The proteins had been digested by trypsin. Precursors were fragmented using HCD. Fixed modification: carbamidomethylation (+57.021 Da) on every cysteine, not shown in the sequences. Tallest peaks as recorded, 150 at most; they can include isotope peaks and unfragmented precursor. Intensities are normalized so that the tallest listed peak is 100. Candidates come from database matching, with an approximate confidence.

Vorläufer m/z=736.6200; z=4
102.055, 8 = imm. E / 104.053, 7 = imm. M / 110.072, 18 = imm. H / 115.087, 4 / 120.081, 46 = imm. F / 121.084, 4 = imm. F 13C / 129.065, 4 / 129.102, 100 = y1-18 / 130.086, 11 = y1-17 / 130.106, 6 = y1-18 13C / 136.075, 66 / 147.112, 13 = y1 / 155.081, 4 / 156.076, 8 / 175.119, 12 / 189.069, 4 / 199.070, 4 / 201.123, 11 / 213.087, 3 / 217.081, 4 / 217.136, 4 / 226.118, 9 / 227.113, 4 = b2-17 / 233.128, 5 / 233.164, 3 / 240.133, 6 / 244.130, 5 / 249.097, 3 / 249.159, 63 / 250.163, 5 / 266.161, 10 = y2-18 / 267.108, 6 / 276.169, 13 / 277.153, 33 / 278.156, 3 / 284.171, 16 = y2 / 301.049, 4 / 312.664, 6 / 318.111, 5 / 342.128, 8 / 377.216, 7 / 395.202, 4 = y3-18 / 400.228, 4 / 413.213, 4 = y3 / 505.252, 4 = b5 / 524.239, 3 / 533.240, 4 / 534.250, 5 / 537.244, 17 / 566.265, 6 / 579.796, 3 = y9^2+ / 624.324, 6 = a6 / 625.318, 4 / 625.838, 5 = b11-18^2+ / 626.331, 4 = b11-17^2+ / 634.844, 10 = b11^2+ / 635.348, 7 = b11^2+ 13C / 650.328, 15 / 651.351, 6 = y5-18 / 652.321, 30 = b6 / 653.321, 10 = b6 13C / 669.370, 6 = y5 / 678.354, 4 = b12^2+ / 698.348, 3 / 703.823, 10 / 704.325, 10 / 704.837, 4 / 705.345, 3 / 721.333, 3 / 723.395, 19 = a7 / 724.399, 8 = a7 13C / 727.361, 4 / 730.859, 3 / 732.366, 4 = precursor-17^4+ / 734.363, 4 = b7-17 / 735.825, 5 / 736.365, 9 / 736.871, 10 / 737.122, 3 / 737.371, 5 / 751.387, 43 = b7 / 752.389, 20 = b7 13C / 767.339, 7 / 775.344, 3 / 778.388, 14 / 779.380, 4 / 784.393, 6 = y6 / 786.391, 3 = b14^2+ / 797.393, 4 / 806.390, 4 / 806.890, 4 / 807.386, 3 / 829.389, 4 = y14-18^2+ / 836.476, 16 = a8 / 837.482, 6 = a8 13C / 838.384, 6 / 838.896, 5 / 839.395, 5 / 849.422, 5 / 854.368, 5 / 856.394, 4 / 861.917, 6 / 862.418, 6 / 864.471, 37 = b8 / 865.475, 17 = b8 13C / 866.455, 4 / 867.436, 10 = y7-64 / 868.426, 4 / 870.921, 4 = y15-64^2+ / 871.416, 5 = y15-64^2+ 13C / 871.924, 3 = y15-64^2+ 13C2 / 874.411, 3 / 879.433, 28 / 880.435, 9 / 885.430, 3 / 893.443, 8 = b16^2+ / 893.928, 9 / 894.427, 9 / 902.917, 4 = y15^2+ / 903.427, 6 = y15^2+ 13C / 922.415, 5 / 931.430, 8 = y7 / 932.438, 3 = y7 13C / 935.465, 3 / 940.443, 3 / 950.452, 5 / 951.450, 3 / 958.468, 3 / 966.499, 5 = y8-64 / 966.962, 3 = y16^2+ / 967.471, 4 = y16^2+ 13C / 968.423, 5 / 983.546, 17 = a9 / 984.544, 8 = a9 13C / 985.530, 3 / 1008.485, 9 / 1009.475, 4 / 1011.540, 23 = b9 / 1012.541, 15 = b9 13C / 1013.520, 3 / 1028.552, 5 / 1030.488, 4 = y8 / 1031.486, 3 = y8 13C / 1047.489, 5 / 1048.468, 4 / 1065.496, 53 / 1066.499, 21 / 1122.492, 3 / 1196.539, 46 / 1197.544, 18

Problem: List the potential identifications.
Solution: SRGFGFVLFKESESVDKVM(ox)DQKEHK, 99%

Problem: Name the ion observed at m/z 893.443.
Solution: That's b16^2+ at m/z 893.443, in other words the first 16 residues (SRGFGFVLFKESESVD), charge 2+.